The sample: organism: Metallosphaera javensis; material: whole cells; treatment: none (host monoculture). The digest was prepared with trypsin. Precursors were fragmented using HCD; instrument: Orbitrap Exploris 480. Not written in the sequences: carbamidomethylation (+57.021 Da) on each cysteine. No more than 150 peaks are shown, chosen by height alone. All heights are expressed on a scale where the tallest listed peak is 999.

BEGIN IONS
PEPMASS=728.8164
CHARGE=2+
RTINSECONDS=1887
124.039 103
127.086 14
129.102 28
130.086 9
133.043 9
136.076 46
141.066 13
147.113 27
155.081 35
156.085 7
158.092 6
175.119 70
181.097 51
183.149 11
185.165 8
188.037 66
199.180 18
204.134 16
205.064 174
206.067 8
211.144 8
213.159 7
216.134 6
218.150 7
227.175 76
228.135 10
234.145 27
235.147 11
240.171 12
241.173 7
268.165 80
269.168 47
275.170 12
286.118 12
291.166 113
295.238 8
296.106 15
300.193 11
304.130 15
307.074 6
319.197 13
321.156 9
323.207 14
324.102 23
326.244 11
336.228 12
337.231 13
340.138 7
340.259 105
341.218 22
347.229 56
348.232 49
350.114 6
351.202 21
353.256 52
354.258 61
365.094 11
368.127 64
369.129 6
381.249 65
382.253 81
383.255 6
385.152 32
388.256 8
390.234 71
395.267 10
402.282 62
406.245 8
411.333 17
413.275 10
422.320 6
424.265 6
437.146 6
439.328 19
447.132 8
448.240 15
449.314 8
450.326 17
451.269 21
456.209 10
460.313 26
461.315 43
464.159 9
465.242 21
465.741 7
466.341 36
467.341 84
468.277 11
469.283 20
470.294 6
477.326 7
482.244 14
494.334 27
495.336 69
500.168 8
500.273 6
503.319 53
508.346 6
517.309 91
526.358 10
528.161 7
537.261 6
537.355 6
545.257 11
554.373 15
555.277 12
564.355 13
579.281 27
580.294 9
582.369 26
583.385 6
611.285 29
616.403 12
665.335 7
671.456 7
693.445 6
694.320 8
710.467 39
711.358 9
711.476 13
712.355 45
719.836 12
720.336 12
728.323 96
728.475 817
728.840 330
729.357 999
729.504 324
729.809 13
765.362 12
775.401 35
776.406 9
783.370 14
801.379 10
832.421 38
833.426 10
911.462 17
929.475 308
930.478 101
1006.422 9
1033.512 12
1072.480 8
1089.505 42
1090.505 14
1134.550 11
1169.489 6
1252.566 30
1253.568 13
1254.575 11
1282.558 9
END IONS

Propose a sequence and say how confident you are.
GM[+15.9949]YCPGPVMETAK (prob. 99%)

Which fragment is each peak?
929.475 -> y9 | 205.064 -> b2 | 930.478 -> y9+i | 368.127 -> b3 | 136.076 -> Y immonium | 1089.505 -> y10 | 832.421 -> y8 | 775.401 -> y7 | 1252.566 -> y11 | 611.285 -> PGPVME internal | 129.102 -> y1-18 | 579.281 -> y5 | 147.113 -> y1 | 465.242 -> y9^2 | 351.202 -> PGPV internal | 911.462 -> y9-18 | 448.240 -> y4 | 304.130 -> b3-64 | 1090.505 -> y10+i | 482.244 -> PGPVM internal | 319.197 -> y3 | 1253.568 -> y11+i | 141.066 -> b2-64 | 1254.575 -> y11+2i | 545.257 -> y10^2 | 833.426 -> y8+i | 776.406 -> y7+i | 130.086 -> y1-17 | 464.159 -> b4-64 | 133.043 -> C(cam) immonium | 1072.480 -> y10-17 | 206.067 -> b2+i | 528.161 -> b4 | 218.150 -> y2 | 465.741 -> y9^2+i | 369.129 -> b3+i | 350.114 -> b3-18

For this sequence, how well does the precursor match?
By calculation the m/z is 728.8171, which means an error of -1.0 ppm.

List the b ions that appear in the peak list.
b2, b3 and b4.